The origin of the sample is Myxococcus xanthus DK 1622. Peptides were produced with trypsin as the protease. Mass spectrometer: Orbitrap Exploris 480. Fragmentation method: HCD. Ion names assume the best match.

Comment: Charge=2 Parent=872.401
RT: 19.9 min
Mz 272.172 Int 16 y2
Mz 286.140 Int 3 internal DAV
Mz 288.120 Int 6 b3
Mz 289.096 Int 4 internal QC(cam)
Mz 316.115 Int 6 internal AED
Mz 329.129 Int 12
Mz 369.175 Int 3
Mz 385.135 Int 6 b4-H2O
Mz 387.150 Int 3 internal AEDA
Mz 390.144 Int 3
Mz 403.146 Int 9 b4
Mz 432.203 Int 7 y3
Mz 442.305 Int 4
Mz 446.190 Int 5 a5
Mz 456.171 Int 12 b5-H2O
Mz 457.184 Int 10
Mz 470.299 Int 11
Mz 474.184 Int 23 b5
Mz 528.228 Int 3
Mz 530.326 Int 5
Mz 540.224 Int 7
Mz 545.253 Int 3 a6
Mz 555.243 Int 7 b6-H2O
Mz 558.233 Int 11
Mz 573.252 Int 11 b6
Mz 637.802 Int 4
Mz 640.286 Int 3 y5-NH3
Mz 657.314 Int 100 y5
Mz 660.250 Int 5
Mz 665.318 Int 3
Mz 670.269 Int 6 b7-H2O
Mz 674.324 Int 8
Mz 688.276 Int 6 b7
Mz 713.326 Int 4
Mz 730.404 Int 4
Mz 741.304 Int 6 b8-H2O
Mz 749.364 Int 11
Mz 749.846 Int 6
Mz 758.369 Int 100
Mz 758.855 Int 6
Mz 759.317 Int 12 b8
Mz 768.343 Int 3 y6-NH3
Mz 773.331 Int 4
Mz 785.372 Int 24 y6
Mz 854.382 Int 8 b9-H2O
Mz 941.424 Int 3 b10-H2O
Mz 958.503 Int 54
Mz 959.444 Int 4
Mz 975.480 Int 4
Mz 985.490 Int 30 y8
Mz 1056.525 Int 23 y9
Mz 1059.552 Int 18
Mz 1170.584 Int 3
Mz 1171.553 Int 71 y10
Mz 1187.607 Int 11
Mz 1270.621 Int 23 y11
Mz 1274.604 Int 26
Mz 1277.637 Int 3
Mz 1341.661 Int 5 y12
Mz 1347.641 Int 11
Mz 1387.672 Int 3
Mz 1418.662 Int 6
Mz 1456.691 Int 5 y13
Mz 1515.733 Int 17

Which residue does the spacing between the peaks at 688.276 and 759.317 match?
Observed difference: 71.041. Matching residue: alanine (A). Residue mass: 71.037.

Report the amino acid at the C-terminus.
Arginine (R).

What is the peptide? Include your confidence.
SAEDAVDALSQPQC(cam)PR
Conf.: firm, 99%

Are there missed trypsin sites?
No missed cleavages.

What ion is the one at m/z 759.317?
That's b8 at m/z 759.317, in other words the first 8 residues (SAEDAVDA), charge 1+.

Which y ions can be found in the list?
y2, y3, y5, y6, y8, y9, y10, y11, y12 and y13.